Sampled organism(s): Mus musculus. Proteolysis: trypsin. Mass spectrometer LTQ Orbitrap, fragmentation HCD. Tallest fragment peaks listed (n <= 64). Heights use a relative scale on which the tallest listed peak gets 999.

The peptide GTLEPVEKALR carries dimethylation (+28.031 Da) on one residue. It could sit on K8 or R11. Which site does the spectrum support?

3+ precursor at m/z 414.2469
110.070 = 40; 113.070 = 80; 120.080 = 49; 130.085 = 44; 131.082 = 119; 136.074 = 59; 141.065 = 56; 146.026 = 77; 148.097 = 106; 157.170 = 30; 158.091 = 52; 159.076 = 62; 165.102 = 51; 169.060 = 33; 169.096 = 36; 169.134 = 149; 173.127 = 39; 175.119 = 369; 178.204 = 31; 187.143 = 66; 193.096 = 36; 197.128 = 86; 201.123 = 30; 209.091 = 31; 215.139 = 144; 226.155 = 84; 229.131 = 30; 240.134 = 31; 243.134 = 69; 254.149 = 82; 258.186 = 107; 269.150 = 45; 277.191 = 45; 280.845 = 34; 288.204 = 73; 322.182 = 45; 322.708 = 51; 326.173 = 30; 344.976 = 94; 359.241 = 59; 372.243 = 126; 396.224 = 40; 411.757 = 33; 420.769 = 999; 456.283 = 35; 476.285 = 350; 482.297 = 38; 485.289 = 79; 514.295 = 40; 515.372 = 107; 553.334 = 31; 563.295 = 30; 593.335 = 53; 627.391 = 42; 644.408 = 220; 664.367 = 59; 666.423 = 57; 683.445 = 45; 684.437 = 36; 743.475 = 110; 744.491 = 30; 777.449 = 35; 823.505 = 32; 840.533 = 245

What is seen for y1 at 175.119, y2 at 288.204 and y3 at 359.241 fits K8 and does not fit R11. Site = K8; peptide = GTLEPVEK[+28.0313]ALR.

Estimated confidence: fairly confident, 90%
Annotation:
175.119  y1 +R
288.204  y2 +L
359.241  y3 +A
515.372  y4 +K[+28.0313]
258.186  y4^2+
644.408  y5 +E
322.708  y5^2+
743.475  y6 +V
372.243  y6^2+
840.533  y7 +P
420.769  y7^2+
485.289  y8^2+ +E
159.076  b2 +GT
158.091  y1-NH3
627.391  y5-NH3
823.505  y7-NH3
411.757  y7-H2O^2+
476.285  y8-H2O^2+
141.065  b2-H2O
254.149  b3-H2O
131.082  a2
169.134  internal PV-CO
187.143  internal TL-CO
197.128  internal PV
215.139  internal TL
243.134  internal LE
326.173  internal EPV
456.283  internal VEK[+28.0313]A
482.297  internal PVEK[+28.0313]
553.334  internal PVEK[+28.0313]A
666.423  internal PVEK[+28.0313]AL